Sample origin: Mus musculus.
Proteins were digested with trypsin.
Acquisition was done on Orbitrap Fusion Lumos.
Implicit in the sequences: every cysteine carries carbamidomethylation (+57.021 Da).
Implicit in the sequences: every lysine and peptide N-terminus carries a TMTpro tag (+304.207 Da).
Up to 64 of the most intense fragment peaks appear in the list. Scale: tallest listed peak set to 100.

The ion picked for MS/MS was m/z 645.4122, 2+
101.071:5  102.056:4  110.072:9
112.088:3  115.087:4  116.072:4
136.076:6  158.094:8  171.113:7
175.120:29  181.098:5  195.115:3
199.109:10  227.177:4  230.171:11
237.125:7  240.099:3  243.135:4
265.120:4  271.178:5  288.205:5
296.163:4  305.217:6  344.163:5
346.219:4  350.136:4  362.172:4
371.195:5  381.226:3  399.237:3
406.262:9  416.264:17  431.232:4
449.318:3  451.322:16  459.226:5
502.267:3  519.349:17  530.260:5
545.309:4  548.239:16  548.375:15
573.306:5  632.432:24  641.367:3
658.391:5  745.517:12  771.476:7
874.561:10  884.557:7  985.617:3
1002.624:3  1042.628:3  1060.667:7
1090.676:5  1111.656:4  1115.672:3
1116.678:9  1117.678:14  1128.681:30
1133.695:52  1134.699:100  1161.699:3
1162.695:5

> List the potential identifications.
TIILEQLR (0.99)

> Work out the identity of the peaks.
{"101.071": "immonium Q", "102.056": "immonium E", "112.088": "immonium R-NH3", "158.094": "y1-NH3", "175.120": "y1", "271.178": "y2-NH3", "288.205": "y2", "305.217": "whole tag", "371.195": "LEQ internal", "399.237": "y3-NH3", "406.262": "b1", "416.264": "y3", "519.349": "b2", "545.309": "y4", "632.432": "b3", "641.367": "y5-NH3", "658.391": "y5", "745.517": "b4", "771.476": "y6", "874.561": "b5", "884.557": "y7", "1002.624": "b6"}

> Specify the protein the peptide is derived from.
Gamma-aminobutyric acid type B receptor subunit 2 (Gabbr2, Q80T41), residues 467 to 474.

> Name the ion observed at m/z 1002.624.
m/z 1002.624 is due to b6, that is, the first 6 residues (TIILEQ), charge 1+.

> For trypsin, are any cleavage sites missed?
No site was missed.

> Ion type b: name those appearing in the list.
b1, b2, b3, b4, b5 and b6.